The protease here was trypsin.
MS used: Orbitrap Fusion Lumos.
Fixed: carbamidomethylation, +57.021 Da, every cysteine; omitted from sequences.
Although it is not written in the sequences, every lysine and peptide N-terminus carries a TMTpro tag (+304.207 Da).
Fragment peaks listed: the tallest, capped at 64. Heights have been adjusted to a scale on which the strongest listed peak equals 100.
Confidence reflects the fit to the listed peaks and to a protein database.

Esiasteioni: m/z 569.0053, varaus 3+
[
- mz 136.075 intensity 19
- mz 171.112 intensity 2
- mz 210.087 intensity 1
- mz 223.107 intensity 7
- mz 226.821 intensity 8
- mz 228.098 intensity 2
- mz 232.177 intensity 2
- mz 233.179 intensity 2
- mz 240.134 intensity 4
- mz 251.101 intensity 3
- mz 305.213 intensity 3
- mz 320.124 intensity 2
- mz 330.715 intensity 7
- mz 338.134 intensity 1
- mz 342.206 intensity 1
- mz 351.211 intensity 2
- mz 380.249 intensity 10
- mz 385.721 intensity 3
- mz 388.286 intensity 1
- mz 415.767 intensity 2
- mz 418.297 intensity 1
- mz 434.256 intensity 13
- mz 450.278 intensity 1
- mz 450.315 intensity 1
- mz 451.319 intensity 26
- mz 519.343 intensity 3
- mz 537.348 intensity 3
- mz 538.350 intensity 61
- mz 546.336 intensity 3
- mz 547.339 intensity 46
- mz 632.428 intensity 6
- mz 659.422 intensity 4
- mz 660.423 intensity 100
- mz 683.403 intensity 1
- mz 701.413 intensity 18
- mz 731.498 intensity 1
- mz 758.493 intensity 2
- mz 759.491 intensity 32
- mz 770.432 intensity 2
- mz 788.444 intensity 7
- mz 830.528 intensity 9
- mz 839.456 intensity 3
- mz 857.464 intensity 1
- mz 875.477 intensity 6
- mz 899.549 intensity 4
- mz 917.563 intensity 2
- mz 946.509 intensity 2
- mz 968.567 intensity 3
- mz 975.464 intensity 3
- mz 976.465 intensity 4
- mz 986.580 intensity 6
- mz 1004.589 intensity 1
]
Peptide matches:
1. ELIVASSYSK (almost certain, 99%)
Molecular formula: C65[13C]14H131N13[15N]4O23 | Explained intensity: 86% | Backbone bonds with an ion: 9 of 9 | Stretches of unproven order: none
What each peak is:
136.075  Imm-Y
171.112  int VA
223.107  int SY-CO
251.101  int SY
305.213  cleaved tag
320.124  int SSY-H2O
338.134  int SSY
342.206  y3-H2O++
351.211  y3++
385.721  y4-H2O++
434.256  b1
451.319  y1
519.343  a2
538.350  y2
547.339  b2
632.428  a3
660.423  b3
683.403  y3-H2O
701.413  y3
731.498  a4
759.491  b4
770.432  y4-H2O
788.444  y4
830.528  b5
857.464  y5-H2O
875.477  y5
899.549  b6-H2O
917.563  b6
946.509  y6
986.580  b7-H2O
1004.589  b7